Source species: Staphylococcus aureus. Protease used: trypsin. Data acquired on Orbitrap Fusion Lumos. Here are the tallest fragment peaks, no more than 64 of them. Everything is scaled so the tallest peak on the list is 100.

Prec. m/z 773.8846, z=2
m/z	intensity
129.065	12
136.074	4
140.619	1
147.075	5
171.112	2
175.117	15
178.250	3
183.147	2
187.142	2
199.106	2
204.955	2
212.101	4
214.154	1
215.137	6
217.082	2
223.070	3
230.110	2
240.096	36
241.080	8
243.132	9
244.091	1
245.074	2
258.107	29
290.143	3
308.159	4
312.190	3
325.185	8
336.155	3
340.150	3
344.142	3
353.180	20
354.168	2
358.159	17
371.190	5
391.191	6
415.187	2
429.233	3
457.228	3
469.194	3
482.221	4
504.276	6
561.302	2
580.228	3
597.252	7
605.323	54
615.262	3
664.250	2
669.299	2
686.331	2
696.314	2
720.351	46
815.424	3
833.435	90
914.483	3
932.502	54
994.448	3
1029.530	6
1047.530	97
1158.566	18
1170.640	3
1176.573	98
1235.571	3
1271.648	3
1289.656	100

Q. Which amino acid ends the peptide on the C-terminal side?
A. R, arginine.

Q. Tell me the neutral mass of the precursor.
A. 1545.755 Da, from (m/z − 1.00728) × 2.

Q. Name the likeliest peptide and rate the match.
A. EQLEDVLDTLTDR [near certain]

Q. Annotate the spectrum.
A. y1 (175.117), y2 (290.143), y3 (391.191), y4 (504.276), y5 (605.323), y6 (720.351), y7 (833.435), y8 (932.502), y9 (1047.530), y10 (1176.573), y11 (1289.656), b2 (258.107), b3 (371.190), b5 (615.262), y7-H2O (815.424), y8-H2O (914.483), y9-H2O (1029.530), y10-H2O (1158.566), y11-H2O (1271.648), b2-H2O (240.096), b2-NH3 (241.080), b3-H2O (353.180), b3-NH3 (354.168), b4-H2O (482.221), b5-H2O (597.252), b6-H2O (696.314), a2 (230.110), internal TL-CO (187.142), internal TL (215.137), internal DT (217.082), internal LE (243.132), internal ED (245.074), internal LED-H2O (340.150), internal EDV (344.142), internal LED (358.159), internal VLDT (429.233), internal LEDV (457.228)

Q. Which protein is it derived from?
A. RNA polymerase sigma factor SigA (sigA, P0A0I8), residues 298 to 310.

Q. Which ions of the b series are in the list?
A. b2, b3 and b5.

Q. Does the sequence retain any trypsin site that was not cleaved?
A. No missed sites.